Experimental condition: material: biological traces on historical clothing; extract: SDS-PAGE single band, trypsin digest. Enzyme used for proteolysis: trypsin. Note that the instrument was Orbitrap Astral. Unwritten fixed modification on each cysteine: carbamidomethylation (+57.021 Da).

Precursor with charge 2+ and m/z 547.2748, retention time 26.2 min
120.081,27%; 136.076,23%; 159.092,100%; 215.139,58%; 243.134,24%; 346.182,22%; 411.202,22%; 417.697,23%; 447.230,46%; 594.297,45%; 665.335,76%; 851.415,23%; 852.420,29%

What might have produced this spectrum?
ELWAFTGNR
Confidence: near certain

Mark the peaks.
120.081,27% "Imm-F"; 136.076,23% "unknown"; 159.092,100% "Imm-W"; 215.139,58% "a2"; 243.134,24% "b2"; 346.182,22% "y3"; 411.202,22% "b3-H2O"; 417.697,23% "y7-NH3(2+)"; 447.230,46% "y4"; 594.297,45% "y5"; 665.335,76% "y6"; 851.415,23% "y7"; 852.420,29% "unknown"

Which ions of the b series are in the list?
b2.